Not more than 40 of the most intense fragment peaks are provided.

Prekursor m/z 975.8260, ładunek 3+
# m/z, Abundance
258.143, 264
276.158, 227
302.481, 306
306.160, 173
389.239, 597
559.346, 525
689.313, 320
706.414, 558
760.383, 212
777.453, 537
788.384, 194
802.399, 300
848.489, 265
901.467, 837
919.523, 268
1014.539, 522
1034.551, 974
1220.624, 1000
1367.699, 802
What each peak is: 276.158 y2, 389.239 y3, 559.346 y5, 706.414 y6, 777.453 y7, 848.489 y8, 919.523 y9, 1034.551 y10, 1220.624 y11, 1367.699 y12, 689.313 b6, 802.399 b7, 901.467 b8, 258.143 y2-H2O
Top hit: LPEGYEIVLGNGGSTAFWDAAAFGLIEK
P(correct): 99%
Modifications: none
Molecular formula: C136H201N31O41
Error: -1.2 ppm
Matched intensity: 84%
Bond coverage: 13 of 27
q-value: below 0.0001
Precursor neutral mass: 2924.456 Da

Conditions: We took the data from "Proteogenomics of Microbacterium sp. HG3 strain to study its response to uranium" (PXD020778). The material is from Microbacterium sp. Recorded for this sample: strain: HG3. Proteolysis was carried out with trypsin. Instrument of acquisition: Q Exactive HF.